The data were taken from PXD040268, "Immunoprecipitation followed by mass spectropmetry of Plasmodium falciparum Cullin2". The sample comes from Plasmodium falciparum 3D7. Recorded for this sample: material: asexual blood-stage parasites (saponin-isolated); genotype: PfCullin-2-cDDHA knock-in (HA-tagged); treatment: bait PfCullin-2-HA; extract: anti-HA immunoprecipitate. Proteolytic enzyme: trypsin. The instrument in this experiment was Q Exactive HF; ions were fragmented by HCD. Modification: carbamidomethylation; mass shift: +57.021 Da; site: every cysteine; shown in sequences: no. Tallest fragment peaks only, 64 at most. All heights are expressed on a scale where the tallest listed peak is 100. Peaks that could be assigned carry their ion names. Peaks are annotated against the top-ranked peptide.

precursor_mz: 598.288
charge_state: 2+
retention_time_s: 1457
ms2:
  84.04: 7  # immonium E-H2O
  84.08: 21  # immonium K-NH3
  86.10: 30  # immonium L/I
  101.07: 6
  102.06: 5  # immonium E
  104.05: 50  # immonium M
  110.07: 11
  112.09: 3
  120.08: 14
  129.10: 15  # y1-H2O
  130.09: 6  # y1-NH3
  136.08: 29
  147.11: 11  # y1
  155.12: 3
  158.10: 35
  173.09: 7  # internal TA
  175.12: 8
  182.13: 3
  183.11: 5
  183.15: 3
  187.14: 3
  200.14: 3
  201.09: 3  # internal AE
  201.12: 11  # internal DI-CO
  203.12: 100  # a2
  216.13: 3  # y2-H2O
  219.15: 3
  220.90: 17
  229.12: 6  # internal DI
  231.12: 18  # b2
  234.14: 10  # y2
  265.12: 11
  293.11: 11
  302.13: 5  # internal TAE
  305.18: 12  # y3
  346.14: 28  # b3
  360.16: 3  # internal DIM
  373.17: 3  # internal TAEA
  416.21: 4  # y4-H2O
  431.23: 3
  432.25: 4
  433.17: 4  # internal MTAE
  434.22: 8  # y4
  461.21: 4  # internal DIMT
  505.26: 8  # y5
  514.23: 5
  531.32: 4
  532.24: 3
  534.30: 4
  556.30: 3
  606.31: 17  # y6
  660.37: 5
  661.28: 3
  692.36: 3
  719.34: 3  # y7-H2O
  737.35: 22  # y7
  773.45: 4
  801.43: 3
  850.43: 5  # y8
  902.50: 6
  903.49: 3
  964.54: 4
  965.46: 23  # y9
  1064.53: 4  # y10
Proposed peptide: MVDIMTAEASK
Estimated confidence: confident
Elemental formula: C49H86N12O18S2; Measured neutral mass: 1194.561 Da; Order not shown by the fragments: none